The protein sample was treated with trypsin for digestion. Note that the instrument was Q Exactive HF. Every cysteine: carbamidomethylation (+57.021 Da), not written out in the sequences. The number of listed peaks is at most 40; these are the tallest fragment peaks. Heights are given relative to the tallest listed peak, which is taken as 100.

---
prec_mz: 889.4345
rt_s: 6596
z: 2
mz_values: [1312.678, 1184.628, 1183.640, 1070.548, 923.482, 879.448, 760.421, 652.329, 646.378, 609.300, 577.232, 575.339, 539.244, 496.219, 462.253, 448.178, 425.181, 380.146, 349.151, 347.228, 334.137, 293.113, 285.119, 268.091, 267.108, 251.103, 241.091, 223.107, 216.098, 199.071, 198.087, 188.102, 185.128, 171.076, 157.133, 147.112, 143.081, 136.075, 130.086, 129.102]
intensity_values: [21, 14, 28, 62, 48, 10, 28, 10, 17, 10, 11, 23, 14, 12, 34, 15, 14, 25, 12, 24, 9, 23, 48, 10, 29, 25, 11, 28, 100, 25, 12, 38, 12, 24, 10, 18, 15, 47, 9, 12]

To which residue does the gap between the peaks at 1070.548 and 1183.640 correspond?
With a residue mass of 113.084, leucine or isoleucine (L/I) matches the gap of 113.092.

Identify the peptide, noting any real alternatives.
NTSYEIFYNALDTVK
ID confidence: 99%

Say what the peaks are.
* 216.098 = b2+
* 1070.548 = y9+
* 923.482 = y8+
* 285.119 = b3-H2O+
* 136.075 = imm Y
* 188.102 = a2+
* 462.253 = y4+
* 760.421 = y7+
* 223.107 = internal SY-CO
* 1183.640 = y10+
* 199.071 = b2-NH3+
* 380.146 = internal SYE
* 251.103 = internal SY
* 347.228 = y3+
* 293.113 = internal YE
* 575.339 = y5+
* 1312.678 = y11+
* 147.112 = y1+
* 646.378 = y6+
* 448.178 = b4-H2O+
* 425.181 = internal FYN
* 1184.628 = y10+ M+1
* 198.087 = b2-H2O+
* 129.102 = y1-H2O+
* 185.128 = internal AL
* 349.151 = internal YNA
* 496.219 = internal FYNA
* 157.133 = internal AL-CO
* 130.086 = y1-NH3+

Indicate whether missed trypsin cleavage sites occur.
Missed cleavages: none.

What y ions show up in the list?
y1, y3, y4, y5, y6, y7, y8, y9, y10 and y11.

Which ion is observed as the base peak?
m/z 216.098 is identified as b2+, representing the first 2 residues (NT), charge 1+.

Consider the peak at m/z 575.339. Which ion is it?
The ion observed at m/z 575.339 is y5+. It represents the last 5 residues (LDTVK), charge 1+.